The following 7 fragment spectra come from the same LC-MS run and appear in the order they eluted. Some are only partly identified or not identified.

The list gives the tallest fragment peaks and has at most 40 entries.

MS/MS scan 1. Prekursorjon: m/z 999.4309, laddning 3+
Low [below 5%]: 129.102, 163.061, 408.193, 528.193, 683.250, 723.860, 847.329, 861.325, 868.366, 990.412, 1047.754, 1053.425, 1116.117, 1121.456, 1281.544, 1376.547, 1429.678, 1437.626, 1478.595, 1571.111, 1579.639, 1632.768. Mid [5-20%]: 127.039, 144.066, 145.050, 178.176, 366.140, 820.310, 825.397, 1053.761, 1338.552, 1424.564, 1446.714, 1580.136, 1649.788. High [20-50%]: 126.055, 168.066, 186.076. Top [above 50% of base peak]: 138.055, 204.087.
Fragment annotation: no assignments
Possible sequences: unassigned

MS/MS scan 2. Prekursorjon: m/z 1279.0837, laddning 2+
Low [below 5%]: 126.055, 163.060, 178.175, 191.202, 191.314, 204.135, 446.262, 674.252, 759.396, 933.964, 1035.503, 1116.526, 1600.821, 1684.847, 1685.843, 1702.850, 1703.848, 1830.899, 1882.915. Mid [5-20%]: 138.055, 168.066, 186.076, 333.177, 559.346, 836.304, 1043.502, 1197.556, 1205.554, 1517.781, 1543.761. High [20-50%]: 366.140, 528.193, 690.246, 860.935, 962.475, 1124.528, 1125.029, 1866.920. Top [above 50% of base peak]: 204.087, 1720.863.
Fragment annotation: no assignments
Possible sequences: no reliable match

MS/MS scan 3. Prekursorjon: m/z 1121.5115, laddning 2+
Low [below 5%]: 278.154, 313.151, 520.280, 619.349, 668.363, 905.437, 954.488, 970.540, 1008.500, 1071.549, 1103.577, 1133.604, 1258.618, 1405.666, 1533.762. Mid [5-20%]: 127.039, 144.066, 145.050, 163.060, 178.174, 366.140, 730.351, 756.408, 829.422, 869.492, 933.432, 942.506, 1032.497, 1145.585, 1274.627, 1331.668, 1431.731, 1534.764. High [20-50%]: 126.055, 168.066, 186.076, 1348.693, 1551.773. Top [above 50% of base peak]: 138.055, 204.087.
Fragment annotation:
* 138.055 = HexNAc fragment oxonium
* 144.066 = HexNAc fragment oxonium
* 168.066 = HexNAc-2H2O oxonium
* 186.076 = HexNAc-H2O oxonium
* 204.087 = HexNAc oxonium
* 278.154 = y2
* 366.140 = HexHexNAc oxonium
* 520.280 = y4
* 619.349 = y5
* 730.351 = b6
* 756.408 = y6
* 829.422 = b7
* 869.492 = y7
* 942.506 = b8
* 970.540 = y8
* 1071.549 = b9
* 1133.604 = y9
* 1348.693 = Y0
* 1551.773 = Y1
Possible sequences: {"TN[Glycan:HexNAc2Hex3]YTLHVIEMK selected as M+1": "fairly confident"}
Molecular formula: C94H153N17O43S
Share of listed intensity explained: 72%

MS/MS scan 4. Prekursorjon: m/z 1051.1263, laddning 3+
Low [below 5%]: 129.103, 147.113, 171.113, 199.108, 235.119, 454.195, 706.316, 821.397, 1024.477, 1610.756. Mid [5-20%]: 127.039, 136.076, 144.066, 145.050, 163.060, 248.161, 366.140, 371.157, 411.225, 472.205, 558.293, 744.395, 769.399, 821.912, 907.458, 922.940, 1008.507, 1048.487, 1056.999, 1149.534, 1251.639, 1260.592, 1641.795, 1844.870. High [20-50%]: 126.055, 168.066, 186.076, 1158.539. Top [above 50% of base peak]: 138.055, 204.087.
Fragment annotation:
* 129.103 = y1-H2O
* 136.076 = imm Y
* 138.055 = HexNAc fragment oxonium
* 144.066 = HexNAc fragment oxonium
* 147.113 = y1
* 168.066 = HexNAc-2H2O oxonium
* 171.113 = a2
* 186.076 = HexNAc-H2O oxonium
* 199.108 = b2
* 204.087 = HexNAc oxonium
* 235.119 = PH internal
* 248.161 = y2
* 366.140 = HexHexNAc oxonium
* 371.157 = PASD internal
* 411.225 = y3
* 454.195 = b5-H2O
* 472.205 = b5
* 558.293 = y4
* 706.316 = b7
* 744.395 = y6
* 821.397 = y14++
* 907.458 = y7
* 1008.507 = y8
* 1056.999 = Y0++
* 1158.539 = Y1++
* 1641.795 = y14
Possible sequences: {"TPASDPHGDNLTYSVFYTK with an N-glycan of about 1038 Da, composition not settled": "fairly confident"}

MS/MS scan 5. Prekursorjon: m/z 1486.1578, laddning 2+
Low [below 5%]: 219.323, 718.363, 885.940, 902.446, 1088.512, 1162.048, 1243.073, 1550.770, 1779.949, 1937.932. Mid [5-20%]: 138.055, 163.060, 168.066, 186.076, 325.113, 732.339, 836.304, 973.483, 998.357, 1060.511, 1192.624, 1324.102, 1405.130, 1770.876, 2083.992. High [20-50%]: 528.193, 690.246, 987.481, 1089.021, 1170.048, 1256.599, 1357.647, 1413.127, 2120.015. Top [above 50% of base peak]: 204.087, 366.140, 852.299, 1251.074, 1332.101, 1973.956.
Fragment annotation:
* 138.055 = HexNAc fragment oxonium
* 168.066 = HexNAc-2H2O oxonium
* 186.076 = HexNAc-H2O oxonium
* 204.087 = HexNAc oxonium
* 366.140 = HexHexNAc oxonium
* 528.193 = Hex2HexNAc oxonium
* 732.339 = y5
* 885.940 = Y0++
* 902.446 = y7
* 973.483 = y8
* 987.481 = Y1++
* 1060.511 = Y1+Fuc++
* 1088.512 = y9
* 1089.021 = Y2++
* 1162.048 = Y2+Fuc++
* 1170.048 = Y3++
* 1251.074 = Y4++
* 1256.599 = y11
* 1332.101 = Y5++
* 1357.647 = y12
* 1770.876 = Y0
* 1973.956 = Y1
* 2120.015 = Y1+Fuc
Possible sequences: {"ISN[Glycan:HexNAc2Hex4Fuc1]VTPADAGIYYC[Carbamidomethyl]VK": "fairly confident"}
Molecular formula: C125H199N21O59S
Share of listed intensity explained: 74%

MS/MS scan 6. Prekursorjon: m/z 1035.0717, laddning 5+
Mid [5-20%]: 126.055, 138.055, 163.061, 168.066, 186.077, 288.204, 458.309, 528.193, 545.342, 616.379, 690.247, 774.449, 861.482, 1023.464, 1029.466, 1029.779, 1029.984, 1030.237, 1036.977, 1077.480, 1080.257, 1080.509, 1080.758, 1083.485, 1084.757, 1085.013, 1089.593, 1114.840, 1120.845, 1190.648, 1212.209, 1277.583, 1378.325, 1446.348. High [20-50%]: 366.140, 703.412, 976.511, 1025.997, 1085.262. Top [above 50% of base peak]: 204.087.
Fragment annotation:
* 138.055 = HexNAc fragment oxonium
* 168.066 = HexNAc-2H2O oxonium
* 186.077 = HexNAc-H2O oxonium
* 204.087 = HexNAc oxonium
* 288.204 = y2
* 366.140 = HexHexNAc oxonium
* 458.309 = y4
* 528.193 = Hex2HexNAc oxonium
* 545.342 = y5
* 616.379 = y6
* 703.412 = y7
* 774.449 = y8
* 861.482 = y9
* 976.511 = y10
* 1080.509 = y21++
* 1084.757 = Y1++++
* 1085.013 = Y1++++ iso1
* 1085.262 = Y1++++ iso2
* 1089.593 = y11
* 1190.648 = y12
* 1378.325 = Y0+++
Possible sequences: {"FSTDKDHLVVSDVKDDDGGTYTC[Carbamidomethyl]TANTTLDSASASAVLR plus an N-glycan near 1038 Da; its composition is open": "fairly confident"}

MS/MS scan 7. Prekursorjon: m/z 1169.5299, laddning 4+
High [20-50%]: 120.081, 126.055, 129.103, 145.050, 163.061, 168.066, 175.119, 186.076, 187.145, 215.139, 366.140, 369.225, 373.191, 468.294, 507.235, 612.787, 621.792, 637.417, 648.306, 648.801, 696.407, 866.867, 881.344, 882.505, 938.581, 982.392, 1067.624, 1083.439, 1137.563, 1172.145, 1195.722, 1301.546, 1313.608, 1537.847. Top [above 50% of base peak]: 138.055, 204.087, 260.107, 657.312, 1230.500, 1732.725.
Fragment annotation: no assignments
Possible sequences: no peptide assigned

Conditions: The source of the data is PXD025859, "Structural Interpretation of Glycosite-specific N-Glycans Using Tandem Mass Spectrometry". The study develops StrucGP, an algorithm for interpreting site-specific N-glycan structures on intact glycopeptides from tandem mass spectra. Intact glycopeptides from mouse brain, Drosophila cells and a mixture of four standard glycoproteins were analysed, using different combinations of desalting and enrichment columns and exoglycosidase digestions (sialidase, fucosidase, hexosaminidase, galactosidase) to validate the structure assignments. Enzyme: trypsin. Tandem mass spectra were obtained on Orbitrap Fusion Lumos by means of HCD fragmentation.